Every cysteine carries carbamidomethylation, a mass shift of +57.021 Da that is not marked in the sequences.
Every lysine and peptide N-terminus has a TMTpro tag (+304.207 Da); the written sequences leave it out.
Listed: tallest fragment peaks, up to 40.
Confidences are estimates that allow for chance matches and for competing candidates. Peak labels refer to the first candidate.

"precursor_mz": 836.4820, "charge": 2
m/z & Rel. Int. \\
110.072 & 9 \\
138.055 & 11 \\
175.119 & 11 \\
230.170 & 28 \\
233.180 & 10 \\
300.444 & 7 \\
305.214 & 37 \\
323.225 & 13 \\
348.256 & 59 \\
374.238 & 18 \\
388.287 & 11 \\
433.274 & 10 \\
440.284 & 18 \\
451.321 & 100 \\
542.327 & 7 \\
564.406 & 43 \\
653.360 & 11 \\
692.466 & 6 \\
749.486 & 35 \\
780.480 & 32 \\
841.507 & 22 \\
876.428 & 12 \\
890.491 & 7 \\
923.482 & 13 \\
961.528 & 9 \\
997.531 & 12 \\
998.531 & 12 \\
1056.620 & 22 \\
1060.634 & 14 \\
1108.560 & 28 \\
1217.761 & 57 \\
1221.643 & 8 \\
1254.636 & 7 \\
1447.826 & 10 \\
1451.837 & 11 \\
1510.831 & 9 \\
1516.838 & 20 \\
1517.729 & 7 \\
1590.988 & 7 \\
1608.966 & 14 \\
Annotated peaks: tag ion = 305.214; b1 = 433.274; y1 = 451.321; b5 = 890.491; b6 = 961.528; b8 = 1221.643
Possible identities:
1. QVTQEAIM(ox)K (60%)
2. QVTQEAM(ox)IK (35%)

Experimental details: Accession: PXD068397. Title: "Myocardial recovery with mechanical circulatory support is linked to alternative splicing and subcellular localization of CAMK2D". This one is from Homo sapiens. enzyme=trypsin. Instrument of acquisition: Q Exactive HF-X. Peaks come from MaxQuant's processed lists, in which most multiply charged fragments are given as 1+.